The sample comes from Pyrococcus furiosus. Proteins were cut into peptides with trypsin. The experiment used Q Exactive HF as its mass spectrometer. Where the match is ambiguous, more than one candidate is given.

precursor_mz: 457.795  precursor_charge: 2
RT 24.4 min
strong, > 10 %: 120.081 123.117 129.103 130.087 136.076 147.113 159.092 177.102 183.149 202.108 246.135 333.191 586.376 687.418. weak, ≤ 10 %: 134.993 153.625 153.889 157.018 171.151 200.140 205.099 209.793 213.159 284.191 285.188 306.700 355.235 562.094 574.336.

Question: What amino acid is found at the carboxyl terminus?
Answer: The residue is lysine (K).

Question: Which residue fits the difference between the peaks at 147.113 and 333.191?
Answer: Peak-to-peak difference 186.078; matches tryptophan (W), residue mass 186.079.

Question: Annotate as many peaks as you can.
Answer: 147.113 [y1 +K]; 333.191 [y2 +W]; 574.336 [y5 +VAA]; 687.418 [y6 +I]; 129.103 [y1-H2O]; 130.087 [y1-NH3]; 355.235 [int(IVAA)]; 159.092 [imm(W)]

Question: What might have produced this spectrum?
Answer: KVIVAAWK
ID confidence: confident
Close rivals: none